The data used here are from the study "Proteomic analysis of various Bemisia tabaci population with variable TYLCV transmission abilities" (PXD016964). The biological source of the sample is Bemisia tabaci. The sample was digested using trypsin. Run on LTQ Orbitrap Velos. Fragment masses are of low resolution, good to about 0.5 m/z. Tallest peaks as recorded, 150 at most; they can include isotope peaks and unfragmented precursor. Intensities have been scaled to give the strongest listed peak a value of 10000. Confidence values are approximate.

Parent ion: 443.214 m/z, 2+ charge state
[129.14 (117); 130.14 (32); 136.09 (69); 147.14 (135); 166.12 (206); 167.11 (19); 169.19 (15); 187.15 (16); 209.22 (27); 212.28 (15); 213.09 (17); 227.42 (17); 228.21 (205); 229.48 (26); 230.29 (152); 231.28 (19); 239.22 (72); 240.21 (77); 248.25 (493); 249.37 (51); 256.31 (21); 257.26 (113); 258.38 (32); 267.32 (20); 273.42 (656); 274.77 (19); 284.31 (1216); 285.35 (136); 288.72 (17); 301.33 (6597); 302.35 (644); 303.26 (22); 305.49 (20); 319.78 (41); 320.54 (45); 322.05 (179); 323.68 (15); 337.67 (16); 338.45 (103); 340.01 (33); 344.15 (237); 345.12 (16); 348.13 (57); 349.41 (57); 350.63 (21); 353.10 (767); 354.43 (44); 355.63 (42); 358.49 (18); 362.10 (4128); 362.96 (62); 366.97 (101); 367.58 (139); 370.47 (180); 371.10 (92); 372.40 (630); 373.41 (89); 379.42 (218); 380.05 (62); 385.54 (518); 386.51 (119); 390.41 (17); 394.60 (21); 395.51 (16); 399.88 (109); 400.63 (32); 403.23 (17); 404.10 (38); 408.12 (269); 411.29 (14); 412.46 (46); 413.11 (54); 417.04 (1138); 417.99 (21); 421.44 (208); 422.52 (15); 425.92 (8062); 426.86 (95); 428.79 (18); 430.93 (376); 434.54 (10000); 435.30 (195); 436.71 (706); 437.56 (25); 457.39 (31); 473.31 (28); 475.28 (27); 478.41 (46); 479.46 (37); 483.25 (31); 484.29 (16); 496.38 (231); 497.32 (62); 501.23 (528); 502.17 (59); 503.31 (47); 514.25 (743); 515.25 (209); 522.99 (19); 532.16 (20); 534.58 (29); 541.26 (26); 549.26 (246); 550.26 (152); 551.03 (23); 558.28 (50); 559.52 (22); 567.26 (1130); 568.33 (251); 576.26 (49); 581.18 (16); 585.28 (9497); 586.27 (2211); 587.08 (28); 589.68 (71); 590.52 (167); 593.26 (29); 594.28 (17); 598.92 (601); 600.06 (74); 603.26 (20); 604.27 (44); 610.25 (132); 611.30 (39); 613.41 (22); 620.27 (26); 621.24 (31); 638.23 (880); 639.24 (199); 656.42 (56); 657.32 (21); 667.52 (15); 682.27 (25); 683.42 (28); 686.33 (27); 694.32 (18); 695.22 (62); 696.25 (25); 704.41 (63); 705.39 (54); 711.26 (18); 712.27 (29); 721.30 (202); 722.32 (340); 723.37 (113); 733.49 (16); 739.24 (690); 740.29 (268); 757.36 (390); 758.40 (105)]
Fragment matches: y2 +TK = 248.25, y4 +EH = 514.25, y5 +A = 585.28, y6 +H = 722.32, y6^2 = 362.10, b2 +YH = 301.33, b4 +AE = 501.23, b5 +H = 638.23, b6 +T = 739.24, y4-H2O = 496.38, y5-H2O = 567.26, y5-H2O^2 = 284.31, b6-H2O = 721.30, a3 = 344.15, p-H2O^2 = 434.54, y4-H2O iso1 = 497.32, b4 iso1 = 502.17, y4 iso1 = 515.25, y5 iso1 = 586.27, b5 iso1 = 639.24, y6 iso1 = 723.37, b6 iso1 = 740.29
Best candidate: YHAEHTK [near certain]
Chemical formula: C39H56N12O12
Theoretical neutral mass: 884.4141 Da
Matched intensity: 65%
From protein: Flightin (BEMITA_LOCUS2896, A0A9P0A3G7)
Position in protein: 146-152
Protein's organism: Bemisia tabaci